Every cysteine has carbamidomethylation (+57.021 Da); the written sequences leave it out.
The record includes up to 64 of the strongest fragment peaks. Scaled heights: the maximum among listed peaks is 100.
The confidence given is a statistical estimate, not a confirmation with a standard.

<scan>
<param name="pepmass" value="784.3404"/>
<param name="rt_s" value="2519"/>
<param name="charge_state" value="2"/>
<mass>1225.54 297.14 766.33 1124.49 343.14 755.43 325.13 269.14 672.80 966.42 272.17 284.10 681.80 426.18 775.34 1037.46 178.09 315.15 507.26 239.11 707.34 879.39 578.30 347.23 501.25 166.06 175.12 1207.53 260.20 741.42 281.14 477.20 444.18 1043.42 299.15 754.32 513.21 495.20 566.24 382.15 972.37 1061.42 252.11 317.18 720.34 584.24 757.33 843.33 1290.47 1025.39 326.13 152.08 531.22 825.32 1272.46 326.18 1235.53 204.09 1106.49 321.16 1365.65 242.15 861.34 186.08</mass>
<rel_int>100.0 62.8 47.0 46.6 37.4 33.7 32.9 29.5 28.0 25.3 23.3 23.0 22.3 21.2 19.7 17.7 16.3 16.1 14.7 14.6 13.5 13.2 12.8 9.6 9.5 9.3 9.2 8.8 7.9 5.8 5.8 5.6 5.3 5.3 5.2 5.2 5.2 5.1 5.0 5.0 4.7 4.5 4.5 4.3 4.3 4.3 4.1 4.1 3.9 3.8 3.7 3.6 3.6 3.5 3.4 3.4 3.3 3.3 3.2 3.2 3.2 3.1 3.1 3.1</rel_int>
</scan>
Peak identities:
m/z 178.09: a(1)
m/z 239.11: internal-HT
m/z 260.20: y(2)
m/z 315.15: a(2)
m/z 325.13: b(2)-18
m/z 343.14: b(2)
m/z 347.23: y(3)
m/z 426.18: b(3)-18
m/z 444.18: b(3)
m/z 507.26: y(4)
m/z 513.21: b(4)-18
m/z 531.22: b(4)
m/z 578.30: y(5)
m/z 584.24: b(5)-18
m/z 672.80: y(13)-18^2
m/z 681.80: y(13)^2
m/z 707.34: y(6)
m/z 775.34: precursor-18^2
m/z 843.33: b(8)-18
m/z 861.34: b(8)
m/z 879.39: y(8)
m/z 966.42: y(9)
m/z 972.37: b(9)-18
m/z 1037.46: y(10)
m/z 1043.42: b(10)-18
m/z 1061.42: b(10)
m/z 1106.49: y(11)-18
m/z 1124.49: y(11)
m/z 1207.53: y(12)-18
m/z 1225.54: y(12)
m/z 1290.47: b(12)-18
Possible peptides:
1. [Acetyl]-YHTSASGDEACSLK (85%)
Mods: acetylation on the N-terminus; Molecular formula: C64H98N18O26S; Monoisotopic mass: 1566.6620 Da; Error: +2.7 ppm; Neutral mass: 1566.666 Da; Stretches of unproven order: G7-D8, L13-K14

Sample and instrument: Origin (species): Bombyx mori. Conditions of this sample: material: whole animal; time: pupa, day 3 post-pupation; stage: pupa. Protein digestion was performed with trypsin. Instrument used: Orbitrap Exploris 480. Fragmentation used: HCD.